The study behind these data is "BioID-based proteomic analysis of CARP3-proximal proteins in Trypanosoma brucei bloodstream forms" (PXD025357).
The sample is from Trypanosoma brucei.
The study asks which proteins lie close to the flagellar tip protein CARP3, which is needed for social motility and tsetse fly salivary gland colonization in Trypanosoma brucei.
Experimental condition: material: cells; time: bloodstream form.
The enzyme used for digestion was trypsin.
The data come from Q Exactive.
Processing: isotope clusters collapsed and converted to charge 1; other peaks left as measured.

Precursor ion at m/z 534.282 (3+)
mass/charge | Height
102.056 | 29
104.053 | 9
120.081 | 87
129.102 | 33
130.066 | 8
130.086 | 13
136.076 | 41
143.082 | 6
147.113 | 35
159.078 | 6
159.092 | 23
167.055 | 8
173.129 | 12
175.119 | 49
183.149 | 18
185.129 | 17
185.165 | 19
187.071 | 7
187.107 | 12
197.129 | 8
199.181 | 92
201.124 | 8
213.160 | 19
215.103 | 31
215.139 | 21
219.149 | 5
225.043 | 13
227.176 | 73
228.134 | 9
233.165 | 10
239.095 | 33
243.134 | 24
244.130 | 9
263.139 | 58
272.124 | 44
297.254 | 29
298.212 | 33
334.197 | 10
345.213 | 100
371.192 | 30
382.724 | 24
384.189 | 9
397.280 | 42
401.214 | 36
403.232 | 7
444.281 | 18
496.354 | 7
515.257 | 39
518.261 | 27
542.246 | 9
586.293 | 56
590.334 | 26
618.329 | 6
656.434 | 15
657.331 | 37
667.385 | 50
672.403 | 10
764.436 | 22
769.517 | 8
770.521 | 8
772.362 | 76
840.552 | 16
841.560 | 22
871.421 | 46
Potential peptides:
- VDGVVFIVDAANPER, probability 0.99
PTMs: none
Theoretical neutral mass: 1599.8257 Da
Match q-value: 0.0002
Organism: Trypanosoma brucei
Order not shown by the fragments: V1-D2, V5-I7, P13-E14
Labelled peaks: imm(E) (102.056), imm(F) (120.081), y1 (175.119), a2 (187.107), b2 (215.103), a3 (244.130), b3 (272.124), b4 (371.192), y3-NH3 (384.189), y3 (401.214), int. GVVF (403.232), y4 (515.257), y5 (586.293), y6 (657.331), y7 (772.362), y8 (871.421)